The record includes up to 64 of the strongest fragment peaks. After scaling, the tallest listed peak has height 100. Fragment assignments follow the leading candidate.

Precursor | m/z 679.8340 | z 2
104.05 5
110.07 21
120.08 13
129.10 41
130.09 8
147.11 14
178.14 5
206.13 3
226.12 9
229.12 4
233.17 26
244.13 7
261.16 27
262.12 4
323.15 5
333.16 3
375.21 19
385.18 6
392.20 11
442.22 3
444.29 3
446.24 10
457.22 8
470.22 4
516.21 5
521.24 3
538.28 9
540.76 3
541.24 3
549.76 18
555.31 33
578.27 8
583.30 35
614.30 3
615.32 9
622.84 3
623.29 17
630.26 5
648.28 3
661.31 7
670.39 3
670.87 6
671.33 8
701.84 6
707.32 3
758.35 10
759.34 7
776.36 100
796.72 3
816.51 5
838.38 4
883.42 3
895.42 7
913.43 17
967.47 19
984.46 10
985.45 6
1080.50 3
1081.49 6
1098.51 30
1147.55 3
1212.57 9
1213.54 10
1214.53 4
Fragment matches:
147.11: y1
392.20: y3
521.24: y4
578.27: y5
776.36: y7
913.43: y8
457.22: y8²⁺
984.46: y9
623.29: y11²⁺
261.16: b2
375.21: b3
446.24: b4
583.30: b5
967.47: b9
1098.51: b10
549.76: b10²⁺
1212.57: b11
129.10: y1-H2O
130.09: y1-NH3
244.13: y2-NH3
661.31: y6-H2O
758.35: y7-H2O
759.34: y7-NH3
895.42: y8-H2O
1080.50: b10-H2O
1081.49: b10-NH3
541.24: b10-NH3²⁺
233.17: a2
555.31: a5
262.12: internal FN
323.15: internal NAH
333.16: internal FNA
385.18: internal PTGE
516.21: internal PTGEM
630.26: internal PTGEMN
104.05: immonium M
110.07: immonium H
120.08: immonium F
What it could be:
- LFNAHPTGEMNK [99%]
Calculated mass: 1357.6449 Da
Matched intensity: 83%
Bond coverage: 10 of 11
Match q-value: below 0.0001
Protein match: succinate dehydrogenase (DEACI_2531, A0A8S0WZ93)
Position in protein: 185-196
Precursor neutral mass: 1357.653 Da
Stretches of unproven order: P6-T7

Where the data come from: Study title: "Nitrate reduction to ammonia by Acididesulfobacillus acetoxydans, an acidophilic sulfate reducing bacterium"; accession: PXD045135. This sample is of Acididesulfobacillus acetoxydans origin. Experimental condition: strain: DSM 29876; material: cells; medium: anoxic basal medium with glycerol and yeast extract; time: mid-exponential phase; treatment: nitrate as electron acceptor (20 mM nitrate). Proteins were subjected to digestion with trypsin. The mass spectrometer used was Orbitrap Exploris 480, with HCD as the fragmentation method.